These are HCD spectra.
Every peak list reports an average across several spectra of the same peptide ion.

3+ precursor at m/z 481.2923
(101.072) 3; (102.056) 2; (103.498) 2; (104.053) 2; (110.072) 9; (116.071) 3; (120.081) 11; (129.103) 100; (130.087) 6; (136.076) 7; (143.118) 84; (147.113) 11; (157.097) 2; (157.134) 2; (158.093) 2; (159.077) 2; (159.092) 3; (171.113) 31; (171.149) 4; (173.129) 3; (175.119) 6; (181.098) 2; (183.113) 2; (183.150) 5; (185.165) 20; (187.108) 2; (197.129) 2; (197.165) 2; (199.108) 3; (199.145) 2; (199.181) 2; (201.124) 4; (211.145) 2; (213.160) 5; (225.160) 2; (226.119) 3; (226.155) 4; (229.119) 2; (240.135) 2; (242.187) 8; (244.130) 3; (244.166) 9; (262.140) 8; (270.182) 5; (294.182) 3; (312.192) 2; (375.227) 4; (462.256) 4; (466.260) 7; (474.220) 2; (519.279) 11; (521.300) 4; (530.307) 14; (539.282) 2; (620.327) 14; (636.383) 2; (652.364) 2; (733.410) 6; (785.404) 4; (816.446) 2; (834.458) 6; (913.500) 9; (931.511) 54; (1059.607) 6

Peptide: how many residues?
Residue count: 14.

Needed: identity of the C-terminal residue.
Lysine, K.

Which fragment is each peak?
  147.113 y1 +K
  262.140 y2 +D
  375.227 y3 +L
  462.256 y4 +S
  519.279 y5 +G
  620.327 y6 +T
  733.410 y7 +L
  834.458 y8 +T
  931.511 y9 +P
  466.260 y9++
  1059.607 y10 +K
  530.307 y10++
  636.383 y12++ +VI
  171.113 b2 +AV
  270.182 b3 +V
  129.103 y1-H2O
  130.087 y1-NH3
  244.130 y2-H2O
  816.446 y8-H2O
  913.500 y9-H2O
  521.300 y10-H2O++
  143.118 a2
  242.187 a3
  159.077 TG internal
  171.149 VV-CO internal
  173.129 SL-CO internal
  181.098 PT-H2O internal
  183.113 SL-H2O internal
  185.165 VI-CO internal
  199.108 PT internal
  199.145 VV internal
  201.124 SL internal
  213.160 VI internal
  226.155 KP internal
  229.119 LD internal
  294.182 PTL-H2O internal
  312.192 PTL internal

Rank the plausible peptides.
AVVIKPTLTGSLDK (near certain)